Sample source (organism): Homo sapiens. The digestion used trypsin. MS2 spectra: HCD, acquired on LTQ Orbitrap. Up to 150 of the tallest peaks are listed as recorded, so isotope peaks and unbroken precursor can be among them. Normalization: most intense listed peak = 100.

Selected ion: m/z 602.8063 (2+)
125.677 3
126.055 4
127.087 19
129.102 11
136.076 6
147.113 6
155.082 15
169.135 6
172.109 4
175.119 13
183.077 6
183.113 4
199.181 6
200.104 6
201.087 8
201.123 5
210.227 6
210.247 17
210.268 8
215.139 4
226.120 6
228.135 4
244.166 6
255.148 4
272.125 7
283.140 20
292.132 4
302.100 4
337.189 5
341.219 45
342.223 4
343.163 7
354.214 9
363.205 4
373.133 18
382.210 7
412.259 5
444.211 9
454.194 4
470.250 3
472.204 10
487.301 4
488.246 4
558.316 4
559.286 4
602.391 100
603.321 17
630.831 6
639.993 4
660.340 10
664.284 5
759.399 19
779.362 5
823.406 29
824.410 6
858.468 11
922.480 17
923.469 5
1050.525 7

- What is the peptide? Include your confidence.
  GPQVYTM[Oxidation]APPK (99%)

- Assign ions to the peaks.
  127.087 -> a2 | 129.102 -> y1-H2O | 136.076 -> immonium Y | 147.113 -> y1 | 155.082 -> b2 | 226.120 -> int PQ | 228.135 -> int QV | 244.166 -> y2 | 255.148 -> a3 | 283.140 -> b3 | 341.219 -> y3 | 342.223 -> y3 M+1 | 354.214 -> a4 | 382.210 -> b4 | 412.259 -> y4 | 559.286 -> y5 | 660.340 -> y6 | 823.406 -> y7 | 824.410 -> y7 M+1 | 922.480 -> y8 | 1050.525 -> y9

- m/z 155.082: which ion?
  The identity of the m/z 155.082 peak is b2: the first 2 residues (GP), charge 1+.

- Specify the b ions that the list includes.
  b2, b3 and b4.

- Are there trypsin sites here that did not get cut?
  It has none.

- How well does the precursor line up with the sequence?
  With a calculated m/z of 602.8052, the error comes to +1.9 ppm.